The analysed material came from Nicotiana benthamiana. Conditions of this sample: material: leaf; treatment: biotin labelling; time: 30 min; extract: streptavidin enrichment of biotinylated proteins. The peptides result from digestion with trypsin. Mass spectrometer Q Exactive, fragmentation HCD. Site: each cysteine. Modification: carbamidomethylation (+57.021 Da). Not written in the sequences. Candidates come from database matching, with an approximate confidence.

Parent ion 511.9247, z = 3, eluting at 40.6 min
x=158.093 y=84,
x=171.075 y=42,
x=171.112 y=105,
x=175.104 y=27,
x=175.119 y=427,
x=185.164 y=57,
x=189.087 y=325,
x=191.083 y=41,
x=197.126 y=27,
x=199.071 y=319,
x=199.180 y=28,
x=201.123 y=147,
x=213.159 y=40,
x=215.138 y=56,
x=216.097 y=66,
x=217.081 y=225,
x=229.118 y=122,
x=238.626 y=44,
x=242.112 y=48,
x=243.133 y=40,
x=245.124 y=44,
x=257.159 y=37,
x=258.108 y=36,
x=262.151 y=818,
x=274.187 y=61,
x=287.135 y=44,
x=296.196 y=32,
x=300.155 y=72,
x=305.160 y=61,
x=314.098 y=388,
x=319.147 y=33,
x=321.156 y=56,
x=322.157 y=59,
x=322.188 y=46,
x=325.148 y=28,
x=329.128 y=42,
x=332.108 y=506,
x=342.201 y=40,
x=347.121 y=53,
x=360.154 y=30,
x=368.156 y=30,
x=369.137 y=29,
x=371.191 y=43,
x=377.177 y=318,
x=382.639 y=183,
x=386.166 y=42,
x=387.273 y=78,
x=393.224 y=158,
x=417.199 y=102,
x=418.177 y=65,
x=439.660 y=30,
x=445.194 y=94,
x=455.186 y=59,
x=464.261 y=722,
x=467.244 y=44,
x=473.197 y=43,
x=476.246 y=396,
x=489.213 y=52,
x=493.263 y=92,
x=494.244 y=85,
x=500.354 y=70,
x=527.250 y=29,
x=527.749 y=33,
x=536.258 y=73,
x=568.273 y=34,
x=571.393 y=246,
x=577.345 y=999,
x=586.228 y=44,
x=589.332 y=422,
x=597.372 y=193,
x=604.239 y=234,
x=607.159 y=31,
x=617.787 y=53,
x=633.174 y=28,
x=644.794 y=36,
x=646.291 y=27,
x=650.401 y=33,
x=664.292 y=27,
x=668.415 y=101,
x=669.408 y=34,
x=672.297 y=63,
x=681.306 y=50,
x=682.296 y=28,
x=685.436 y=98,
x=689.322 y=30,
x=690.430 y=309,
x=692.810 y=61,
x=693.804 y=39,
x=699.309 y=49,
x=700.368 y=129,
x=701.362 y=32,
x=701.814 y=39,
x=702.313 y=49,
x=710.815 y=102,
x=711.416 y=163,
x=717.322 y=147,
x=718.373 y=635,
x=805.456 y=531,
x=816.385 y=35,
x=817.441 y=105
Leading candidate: MSQAADLVELVDSR
Certainty: near certain
PTMs: none | Theoretical neutral mass: 1532.7505 Da | Precursor mass error: +1.2 ppm | Cleavages seen: 10 of 13 | Order not fixed by the main ion series: M1-A4
Annotation:
- 158.093: y1-NH3
- 175.119: y1
- 191.083: a2
- 238.626: y4 2+
- 245.124: y2-NH3
- 258.108: internal AAD
- 262.151: y2
- 287.135: internal SQA
- 300.155: internal ADL
- 319.147: a3
- 329.128: b3-H2O
- 342.201: internal LVE
- 360.154: y3-NH3
- 371.191: internal AADL
- 377.177: y3
- 386.166: internal QAAD
- 418.177: b4
- 476.246: y4
- 489.213: b5
- 586.228: b6-H2O
- 589.332: y5
- 604.239: b6
- 699.309: b7-H2O
- 700.368: y6-H2O
- 717.322: b7
- 718.373: y6
- 816.385: b8
- 817.441: y7